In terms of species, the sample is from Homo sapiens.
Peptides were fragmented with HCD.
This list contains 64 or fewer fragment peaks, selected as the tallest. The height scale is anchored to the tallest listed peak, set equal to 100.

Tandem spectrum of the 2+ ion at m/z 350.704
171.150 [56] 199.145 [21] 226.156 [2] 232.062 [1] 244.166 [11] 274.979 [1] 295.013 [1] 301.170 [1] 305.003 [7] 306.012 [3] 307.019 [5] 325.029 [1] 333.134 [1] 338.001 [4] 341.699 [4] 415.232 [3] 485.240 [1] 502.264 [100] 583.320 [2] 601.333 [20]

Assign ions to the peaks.
244.166 is y2+, 415.232 is y4+, 502.264 is y5+, 601.333 is y6+, 301.170 is y6++, 199.145 is b2+, 226.156 is y2-H2O+, 485.240 is y5-NH3+, 583.320 is y6-H2O+, 171.150 is a2+, 341.699 is precursor-H2O++

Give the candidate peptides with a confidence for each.
VVSGNPK (high)

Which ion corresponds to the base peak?
m/z: 502.264 | Ion: y5+ | Description: the last 5 residues (SGNPK), charge 1+